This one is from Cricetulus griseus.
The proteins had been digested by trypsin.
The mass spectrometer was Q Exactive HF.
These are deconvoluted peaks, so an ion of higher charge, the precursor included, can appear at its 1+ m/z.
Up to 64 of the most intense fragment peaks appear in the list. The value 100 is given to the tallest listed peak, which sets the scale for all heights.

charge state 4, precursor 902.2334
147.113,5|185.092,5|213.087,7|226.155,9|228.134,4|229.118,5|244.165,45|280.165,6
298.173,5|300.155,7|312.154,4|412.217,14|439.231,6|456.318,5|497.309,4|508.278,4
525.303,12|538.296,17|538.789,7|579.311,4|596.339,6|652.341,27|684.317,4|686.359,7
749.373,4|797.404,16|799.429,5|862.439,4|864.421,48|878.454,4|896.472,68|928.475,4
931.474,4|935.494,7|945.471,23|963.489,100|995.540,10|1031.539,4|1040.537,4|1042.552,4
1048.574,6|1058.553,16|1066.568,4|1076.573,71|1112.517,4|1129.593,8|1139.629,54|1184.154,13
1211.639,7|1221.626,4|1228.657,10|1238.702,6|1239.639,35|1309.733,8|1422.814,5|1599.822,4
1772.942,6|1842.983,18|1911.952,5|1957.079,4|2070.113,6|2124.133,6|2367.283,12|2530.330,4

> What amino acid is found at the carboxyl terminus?
K, that is, lysine.

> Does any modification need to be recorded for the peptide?
No, nothing to report.

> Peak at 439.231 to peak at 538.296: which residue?
The residue mass of valine (V) is 99.068, which matches the gap of 99.065.

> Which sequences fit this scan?
TLSHVNPDVLYPSLNIASFDLAVPDKIDDLVPK 99%

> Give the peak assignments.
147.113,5 [y1]|185.092,5 [int PS]|213.087,7 [int PD]|226.155,9 [y2-H2O]|228.134,4 [int LN]|229.118,5 [int DL]|244.165,45 [y2]|280.165,6 [?]
298.173,5 [?]|300.155,7 [int DLA]|312.154,4 [int PDV]|412.217,14 [int PSLN]|439.231,6 [b4]|456.318,5 [y4]|497.309,4 [?]|508.278,4 [?]
525.303,12 [int PSLNI]|538.296,17 [b5]|538.789,7 [b10++]|579.311,4 [?]|596.339,6 [int PSLNIA]|652.341,27 [b6]|684.317,4 [int PDKIDD]|686.359,7 [?]
749.373,4 [?]|797.404,16 [?]|799.429,5 [?]|862.439,4 [?]|864.421,48 [b8]|878.454,4 [?]|896.472,68 [?]|928.475,4 [?]
931.474,4 [?]|935.494,7 [a9]|945.471,23 [b9-H2O]|963.489,100 [b9]|995.540,10 [?]|1031.539,4 [?]|1040.537,4 [?]|1042.552,4 [?]
1048.574,6 [a10]|1058.553,16 [b10-H2O]|1066.568,4 [?]|1076.573,71 [b10]|1112.517,4 [?]|1129.593,8 [?]|1139.629,54 [y10]|1184.154,13 [y22++]
1211.639,7 [a11]|1221.626,4 [b11-H2O]|1228.657,10 [?]|1238.702,6 [y11]|1239.639,35 [b11]|1309.733,8 [y12]|1422.814,5 [y13]|1599.822,4 [?]
1772.942,6 [?]|1842.983,18 [y17]|1911.952,5 [?]|1957.079,4 [?]|2070.113,6 [y19]|2124.133,6 [?]|2367.283,12 [y22]|2530.330,4 [y23]

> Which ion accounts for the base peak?
The annotation at m/z 963.489 is b9, which stands for the first 9 residues (TLSHVNPDV), charge 1+.

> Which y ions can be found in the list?
y1, y2, y4, y10, y11, y12, y13, y17, y19, y22 and y23.

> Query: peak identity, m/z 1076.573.
It is b10 at m/z 1076.573: the first 10 residues (TLSHVNPDVL), charge 1+.

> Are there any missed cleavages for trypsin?
n = 1; after K26.